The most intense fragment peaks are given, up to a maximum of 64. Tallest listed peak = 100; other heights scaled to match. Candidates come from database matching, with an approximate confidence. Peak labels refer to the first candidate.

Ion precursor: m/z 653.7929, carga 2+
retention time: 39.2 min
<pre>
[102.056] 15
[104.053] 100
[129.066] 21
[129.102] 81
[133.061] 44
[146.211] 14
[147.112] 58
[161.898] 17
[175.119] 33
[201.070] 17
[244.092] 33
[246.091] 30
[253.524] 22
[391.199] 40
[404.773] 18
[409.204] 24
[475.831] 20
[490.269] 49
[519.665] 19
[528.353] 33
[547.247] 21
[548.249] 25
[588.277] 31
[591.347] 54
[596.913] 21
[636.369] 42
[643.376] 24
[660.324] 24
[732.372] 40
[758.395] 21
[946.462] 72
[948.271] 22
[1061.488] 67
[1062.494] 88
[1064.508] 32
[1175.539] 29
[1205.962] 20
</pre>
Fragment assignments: 147.112 y1 | 528.353 y5 | 643.376 y6 | 758.395 y7 | 946.462 y9 | 1061.488 y10 | 1175.539 y11 | 588.277 y11^2+ | 246.091 b2 | 129.102 y1-H2O | 104.053 imm. M | 1062.494 y10 isotope
Proposed peptide: MNDGMDDGPVKK
Posterior probability: 99%
Not ruled out: none
Modified residues: none; Formula: C52H87N15O20S2; Mass error: +1.5 ppm; Share of listed intensity explained: 48%; Bond coverage: 7 of 11; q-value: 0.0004

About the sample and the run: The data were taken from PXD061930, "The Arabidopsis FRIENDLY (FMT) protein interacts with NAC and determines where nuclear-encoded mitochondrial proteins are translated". The sample under study is from Arabidopsis thaliana. Experimental condition: material: seedlings; time: 8 days growth, 6 h biotin labelling; medium: liquid medium; extract: streptavidin-purified biotinylated proteins, on-bead trypsin digest. The digestion used trypsin. MS instrument: Q Exactive Plus.